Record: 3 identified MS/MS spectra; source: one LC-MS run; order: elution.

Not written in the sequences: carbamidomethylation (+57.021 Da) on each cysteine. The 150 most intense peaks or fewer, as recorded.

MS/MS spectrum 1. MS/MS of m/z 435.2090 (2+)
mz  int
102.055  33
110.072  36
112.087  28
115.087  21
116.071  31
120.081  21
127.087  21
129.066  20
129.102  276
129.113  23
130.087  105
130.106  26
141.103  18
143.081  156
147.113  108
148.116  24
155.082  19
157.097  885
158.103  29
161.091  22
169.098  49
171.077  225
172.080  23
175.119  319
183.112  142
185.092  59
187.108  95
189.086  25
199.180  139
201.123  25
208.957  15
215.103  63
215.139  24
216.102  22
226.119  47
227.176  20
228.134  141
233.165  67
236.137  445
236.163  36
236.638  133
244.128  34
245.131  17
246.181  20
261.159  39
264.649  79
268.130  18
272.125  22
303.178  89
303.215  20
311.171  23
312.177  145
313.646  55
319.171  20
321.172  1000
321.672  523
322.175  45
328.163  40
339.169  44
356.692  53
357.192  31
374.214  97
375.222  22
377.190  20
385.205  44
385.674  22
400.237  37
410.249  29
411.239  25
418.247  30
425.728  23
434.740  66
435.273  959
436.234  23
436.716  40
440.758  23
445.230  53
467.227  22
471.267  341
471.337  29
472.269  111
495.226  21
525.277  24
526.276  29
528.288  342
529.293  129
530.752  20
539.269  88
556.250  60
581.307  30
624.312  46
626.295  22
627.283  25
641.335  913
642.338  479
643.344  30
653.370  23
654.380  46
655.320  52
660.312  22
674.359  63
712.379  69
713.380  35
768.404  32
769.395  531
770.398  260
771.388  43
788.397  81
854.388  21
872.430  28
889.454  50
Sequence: VDVEDHR (fairly high)
Share of listed intensity explained: 8%
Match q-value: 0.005
Labelled peaks: 102.055 Imm-E, 110.072 Imm-H, 112.087 Imm-R-NH3, 129.113 Imm-R, 175.119 y1, 187.108 a2, 215.103 b2, 312.177 y2, 328.163 y5++, 385.674 y6++, 556.250 y4, 655.320 y5

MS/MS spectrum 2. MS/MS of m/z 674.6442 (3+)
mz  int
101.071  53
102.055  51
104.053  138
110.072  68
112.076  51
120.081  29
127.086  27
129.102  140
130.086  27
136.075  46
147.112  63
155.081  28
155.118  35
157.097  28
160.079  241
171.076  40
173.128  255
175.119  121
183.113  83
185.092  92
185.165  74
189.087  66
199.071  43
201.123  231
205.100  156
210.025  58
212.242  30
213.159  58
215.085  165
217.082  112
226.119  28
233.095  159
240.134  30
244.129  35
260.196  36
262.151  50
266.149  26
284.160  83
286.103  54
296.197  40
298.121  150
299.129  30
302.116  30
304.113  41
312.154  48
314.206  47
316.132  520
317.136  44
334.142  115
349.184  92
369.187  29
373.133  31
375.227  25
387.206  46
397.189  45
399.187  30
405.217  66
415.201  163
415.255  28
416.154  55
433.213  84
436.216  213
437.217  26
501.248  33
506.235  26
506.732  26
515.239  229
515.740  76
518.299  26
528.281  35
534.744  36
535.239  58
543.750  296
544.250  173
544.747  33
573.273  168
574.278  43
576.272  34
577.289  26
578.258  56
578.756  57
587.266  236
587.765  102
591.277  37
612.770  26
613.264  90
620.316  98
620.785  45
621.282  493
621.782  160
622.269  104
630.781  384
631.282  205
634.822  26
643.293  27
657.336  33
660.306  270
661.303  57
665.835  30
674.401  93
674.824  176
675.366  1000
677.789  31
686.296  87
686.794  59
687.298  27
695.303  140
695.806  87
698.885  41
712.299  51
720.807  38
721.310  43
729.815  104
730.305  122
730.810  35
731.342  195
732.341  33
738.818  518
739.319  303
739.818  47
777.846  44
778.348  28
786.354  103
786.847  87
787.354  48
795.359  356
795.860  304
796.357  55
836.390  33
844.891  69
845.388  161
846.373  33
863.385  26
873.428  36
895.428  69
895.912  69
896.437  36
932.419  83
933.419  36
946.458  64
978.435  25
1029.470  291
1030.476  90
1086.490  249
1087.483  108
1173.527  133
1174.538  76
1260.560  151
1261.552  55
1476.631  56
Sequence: MTTVLSESSGPSNASHSSSR (high)
Share of listed intensity explained: 68%
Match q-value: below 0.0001
Labelled peaks: 102.055 Imm-E, 104.053 Imm-M, 110.072 Imm-H, 127.086 int(GP-CO), 155.081 int(GP), 157.097 int(PS-CO), 173.128 int(TV-CO), 175.119 y1, 183.113 int(TV-H2O), 185.092 int(PS), 185.165 int(VL-CO), 189.087 int(SE-CO), 199.071 int(SE-H2O), 201.123 int(TV), 205.100 a2, 213.159 int(VL), 215.085 b2-H2O, 217.082 int(SE), 233.095 b2, 262.151 y2, 286.103 int(SES-H2O), 296.197 int(TVL-H2O), 304.113 int(SES), 314.206 int(TVL), 316.132 b3-H2O, 317.136 b3-H2O M+1, 334.142 b3, 349.184 y3, 405.217 a4, 415.201 b4-H2O, 415.255 int(TTVL), 433.213 b4, 436.216 y4, 437.217 y4 M+1, 506.235 y10-H2O++, 506.732 y10-H2O++ M+1, 515.239 y10++, 515.740 y10++ M+1, 528.281 b5-H2O, 534.744 y11-H2O++, 535.239 y11-NH3++, 543.750 y11++, 544.250 y11++ M+1, 544.747 y11++ M+2, 573.273 y5, 574.278 y5 M+1, 578.258 y12-H2O++, 578.756 y12-NH3++, 587.266 y12++, 587.765 y12++ M+1, 622.269 y13-NH3++, 630.781 y13++, 631.282 y13++ M+1, 660.306 y6, 661.303 y6 M+1, 686.296 y14-H2O++, 686.794 y14-H2O++ M+1, 687.298 y14-H2O++ M+2, 695.303 y14++, 695.806 y14++ M+1, 729.815 y15-H2O++, 730.305 y15-NH3++, 730.810 y15-NH3++ M+1, 731.342 y7, 732.341 y7 M+1, 738.818 y15++, 739.319 y15++ M+1, 739.818 y15++ M+2, 786.354 y16-H2O++, 795.359 y16++, 795.860 y16++ M+1, 796.357 y16++ M+2, 836.390 y17-NH3++, 844.891 y17++, 845.388 y8, 895.428 y18++, 932.419 y9, 933.419 y9 M+1, 1029.470 y10, 1030.476 y10 M+1, 1086.490 y11, 1173.527 y12, 1174.538 y12 M+1, 1260.560 y13, 1476.631 y15

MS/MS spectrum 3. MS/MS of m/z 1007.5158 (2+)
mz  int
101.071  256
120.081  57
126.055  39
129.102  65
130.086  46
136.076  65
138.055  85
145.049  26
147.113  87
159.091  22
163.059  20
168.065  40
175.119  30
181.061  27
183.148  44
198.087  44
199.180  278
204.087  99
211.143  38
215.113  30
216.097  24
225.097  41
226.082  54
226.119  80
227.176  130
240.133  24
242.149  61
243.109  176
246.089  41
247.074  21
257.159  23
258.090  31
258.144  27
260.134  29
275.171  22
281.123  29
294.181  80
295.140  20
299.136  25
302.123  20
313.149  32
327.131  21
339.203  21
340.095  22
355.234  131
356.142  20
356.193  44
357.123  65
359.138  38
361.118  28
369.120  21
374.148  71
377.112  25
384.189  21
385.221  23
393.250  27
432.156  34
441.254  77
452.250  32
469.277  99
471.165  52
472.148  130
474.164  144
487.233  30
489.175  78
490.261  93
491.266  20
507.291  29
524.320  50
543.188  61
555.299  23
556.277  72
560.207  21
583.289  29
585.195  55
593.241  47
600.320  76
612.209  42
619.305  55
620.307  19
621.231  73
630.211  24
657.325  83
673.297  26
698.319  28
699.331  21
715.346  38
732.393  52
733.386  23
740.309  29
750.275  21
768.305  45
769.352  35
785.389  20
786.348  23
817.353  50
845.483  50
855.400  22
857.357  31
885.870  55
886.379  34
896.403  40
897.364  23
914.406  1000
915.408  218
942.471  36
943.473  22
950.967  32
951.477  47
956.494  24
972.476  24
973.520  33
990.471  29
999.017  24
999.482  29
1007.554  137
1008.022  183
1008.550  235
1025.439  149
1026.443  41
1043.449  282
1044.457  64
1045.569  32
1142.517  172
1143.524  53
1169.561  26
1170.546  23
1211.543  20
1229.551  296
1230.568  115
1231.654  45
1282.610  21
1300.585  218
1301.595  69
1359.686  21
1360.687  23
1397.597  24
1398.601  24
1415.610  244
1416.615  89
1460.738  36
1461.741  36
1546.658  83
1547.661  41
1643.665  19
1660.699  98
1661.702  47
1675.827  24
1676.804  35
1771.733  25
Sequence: LPQSQTEWAQLLESQQK (fairly high)
Share of listed intensity explained: 14%
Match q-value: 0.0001
Labelled peaks: 101.071 Imm-Q, 129.102 y1-H2O, 130.086 y1-NH3, 147.113 y1, 159.091 Imm-W, 183.148 a2, 211.143 b2, 257.159 y2-H2O, 258.144 y2-NH3, 275.171 y2, 339.203 b3, 385.221 y3-H2O, 490.261 y4, 491.266 y4 M+1, 619.305 y5, 620.307 y5 M+1, 732.393 y6, 845.483 y7, 942.471 y16-NH3++, 950.967 y16++, 951.477 y16++ M+1, 956.494 y8-NH3, 973.520 y8, 999.017 precursor-NH3++, 1169.561 b10, 1359.686 y11, 1360.687 y11 M+1, 1460.738 y12, 1461.741 y12 M+1, 1675.827 y14

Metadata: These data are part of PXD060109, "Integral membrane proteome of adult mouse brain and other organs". The sample was sourced from Mus musculus. The protein sample was treated with trypsin for digestion.